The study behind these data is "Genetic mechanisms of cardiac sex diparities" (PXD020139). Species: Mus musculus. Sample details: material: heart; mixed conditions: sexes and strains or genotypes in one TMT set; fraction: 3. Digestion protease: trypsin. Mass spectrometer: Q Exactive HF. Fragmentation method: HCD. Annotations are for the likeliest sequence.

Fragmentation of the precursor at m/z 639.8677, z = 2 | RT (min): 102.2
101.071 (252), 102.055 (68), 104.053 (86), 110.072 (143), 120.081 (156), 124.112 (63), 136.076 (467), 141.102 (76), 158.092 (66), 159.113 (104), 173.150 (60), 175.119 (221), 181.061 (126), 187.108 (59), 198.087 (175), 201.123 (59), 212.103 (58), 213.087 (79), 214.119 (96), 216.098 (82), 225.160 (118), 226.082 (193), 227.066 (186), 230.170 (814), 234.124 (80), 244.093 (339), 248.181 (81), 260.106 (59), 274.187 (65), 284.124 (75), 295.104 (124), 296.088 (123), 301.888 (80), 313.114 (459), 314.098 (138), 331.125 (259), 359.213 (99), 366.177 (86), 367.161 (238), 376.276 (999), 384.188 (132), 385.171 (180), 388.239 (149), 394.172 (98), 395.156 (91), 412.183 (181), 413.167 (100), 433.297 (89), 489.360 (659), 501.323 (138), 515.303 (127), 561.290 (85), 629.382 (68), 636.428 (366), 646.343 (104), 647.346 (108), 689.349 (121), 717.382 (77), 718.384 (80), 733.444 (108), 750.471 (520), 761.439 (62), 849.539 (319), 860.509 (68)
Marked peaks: 101.071 -> a1+, 120.081 -> imm. F, 159.113 -> int(SV-CO), 187.108 -> int(SV), 214.119 -> int(VN), 216.098 -> a2+, 226.082 -> b2-H2O+, 227.066 -> b2-NH3+, 230.170 -> whole tag, 244.093 -> b2+, 313.114 -> b3-H2O+, 314.098 -> b3-NH3+, 331.125 -> b3+, 376.276 -> y1+, 412.183 -> b4-H2O+, 413.167 -> b4-NH3+, 489.360 -> y2+, 636.428 -> y3+, 733.444 -> y4-NH3+, 750.471 -> y4+, 849.539 -> y5+
Rank 1: QDSVVNFLK[TMT6plex]
Estimated confidence: near certain, 99%
Modified residues: a TMT 6/10/11-plex tag on K9
Theoretical neutral mass: 1277.7182 Da
Precursor error: +2.0 ppm
Cleavages seen: 7 of 8
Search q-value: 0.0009
Protein's organism: Mus musculus
Order not shown by the fragments: Q1-D2